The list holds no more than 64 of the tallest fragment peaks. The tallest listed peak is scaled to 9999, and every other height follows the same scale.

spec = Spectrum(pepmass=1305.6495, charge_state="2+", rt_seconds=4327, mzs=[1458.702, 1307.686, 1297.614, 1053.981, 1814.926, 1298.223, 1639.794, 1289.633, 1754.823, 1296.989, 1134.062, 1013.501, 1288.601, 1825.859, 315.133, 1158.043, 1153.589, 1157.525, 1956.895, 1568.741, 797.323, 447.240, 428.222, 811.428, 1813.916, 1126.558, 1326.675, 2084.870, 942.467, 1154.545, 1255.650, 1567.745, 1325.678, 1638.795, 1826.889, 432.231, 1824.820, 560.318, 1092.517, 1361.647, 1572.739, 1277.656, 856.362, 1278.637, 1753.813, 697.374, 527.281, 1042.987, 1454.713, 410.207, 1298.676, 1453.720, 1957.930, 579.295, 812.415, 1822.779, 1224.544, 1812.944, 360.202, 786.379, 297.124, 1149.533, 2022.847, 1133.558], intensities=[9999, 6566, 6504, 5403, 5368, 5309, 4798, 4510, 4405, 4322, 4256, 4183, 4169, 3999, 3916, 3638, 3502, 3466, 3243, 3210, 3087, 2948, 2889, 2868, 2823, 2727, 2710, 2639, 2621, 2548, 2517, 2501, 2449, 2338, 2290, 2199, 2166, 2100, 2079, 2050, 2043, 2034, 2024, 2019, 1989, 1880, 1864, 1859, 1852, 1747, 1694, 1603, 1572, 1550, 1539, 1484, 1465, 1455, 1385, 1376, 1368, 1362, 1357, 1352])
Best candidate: ENALVQMADANQAQLAMNHLSGQR
Confidence: 99%
Calculated monoisotopic mass: 2609.2439 Da; Intensity explained: 34%; Backbone bonds with an ion: 17 of 23; From protein: Polypyrimidine tract-binding protein 3 (PTBP3, O95758); Neutral mass: 2609.284 Da
Annotated peaks: y3 360.202 | y5 560.318 | y6 697.374 | y7 811.428 | y8 942.467 | y9 1013.501 | y10 1126.558 | y12 1325.678 | y13 1453.720 | y14 1567.745 | y15 1638.795 | y16 1753.813 | b3 315.133 | b4 428.222 | b5 527.281 | b7 786.379 | b11 1157.525 | b22^2 1154.545 | y12-H2O 1307.686 | b3-H2O 297.124 | b4-H2O 410.207 | y12 iso1 1326.675 | y13 iso1 1454.713 | y14 iso1 1568.741

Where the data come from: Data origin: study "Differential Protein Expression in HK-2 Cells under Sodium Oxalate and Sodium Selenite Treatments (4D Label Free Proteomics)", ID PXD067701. The specimen is from Homo sapiens. Recorded for this sample: strain: HK-2; material: cells; treatment: sodium oxalate. Protease: trypsin. Instrument: Q Exactive; fragmentation: HCD.